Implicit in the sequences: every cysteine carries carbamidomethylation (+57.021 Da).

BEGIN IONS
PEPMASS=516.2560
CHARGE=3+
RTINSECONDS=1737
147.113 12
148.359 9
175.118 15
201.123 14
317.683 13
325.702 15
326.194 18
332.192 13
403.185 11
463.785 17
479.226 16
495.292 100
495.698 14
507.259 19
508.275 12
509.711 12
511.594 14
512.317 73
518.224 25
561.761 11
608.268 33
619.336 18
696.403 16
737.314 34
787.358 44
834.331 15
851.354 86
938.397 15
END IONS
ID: KVLGNPSNEEM[Oxidation]NAK
Confidence: almost certain
Elemental formula: C63H107N19O24S; Monoisotopic mass: 1545.7457 Da; Cleavages seen: 8 of 13; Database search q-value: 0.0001; Neutral mass: 1545.746 Da; Order not shown by the fragments: K1-N5, N12-A13
Interpreted peaks:
y1	147.113
y3	332.192
y4	479.226
y5	608.268
y6	737.314
y7	851.354
y8	938.397
y9^2	518.224
b5	512.317
b7	696.403
y2-NH3	201.123
y7-CH4SO	787.358
y7-NH3	834.331
y9-NH3^2	509.711
b5-NH3	495.292

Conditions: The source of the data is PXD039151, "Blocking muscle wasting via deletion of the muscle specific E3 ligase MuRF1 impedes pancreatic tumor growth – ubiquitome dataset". This one is from Mus musculus. Recorded for this sample: material: tibialis anterior muscle (pooled); extract: diGly (K-ε-GG) ubiquitin remnant peptide enrichment. Digestion was done with trypsin. Spectra were recorded on Orbitrap Fusion Lumos using HCD fragmentation.